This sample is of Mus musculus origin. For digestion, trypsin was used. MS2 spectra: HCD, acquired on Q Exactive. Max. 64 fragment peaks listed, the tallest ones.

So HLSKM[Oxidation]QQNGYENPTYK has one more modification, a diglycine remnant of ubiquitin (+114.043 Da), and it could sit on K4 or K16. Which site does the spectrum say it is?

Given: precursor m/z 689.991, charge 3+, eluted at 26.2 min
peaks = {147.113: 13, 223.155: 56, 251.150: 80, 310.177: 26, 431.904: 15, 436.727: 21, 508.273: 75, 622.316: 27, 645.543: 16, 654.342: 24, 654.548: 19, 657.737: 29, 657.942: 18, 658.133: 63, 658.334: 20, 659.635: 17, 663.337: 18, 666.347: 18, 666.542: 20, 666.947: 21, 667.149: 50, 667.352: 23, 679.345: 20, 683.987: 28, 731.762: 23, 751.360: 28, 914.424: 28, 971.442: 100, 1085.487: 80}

With the modification on K4 there is a fit to y4+ at 508.273, y7+ at 914.424 and y8+ at 971.442; with it on K16 there is not. So it is K4: HLSK[GG]M[Oxidation]QQNGYENPTYK.

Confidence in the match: 99%
Ion assignments: 971.442 [y8+] | 251.150 [b2+] | 1085.487 [y9+] | 508.273 [y4+] | 223.155 [a2+] | 914.424 [y7+] | 683.987 [precursor-H2O+++] | 751.360 [y6+] | 622.316 [y5+] | 310.177 [y2+] | 147.113 [y1+]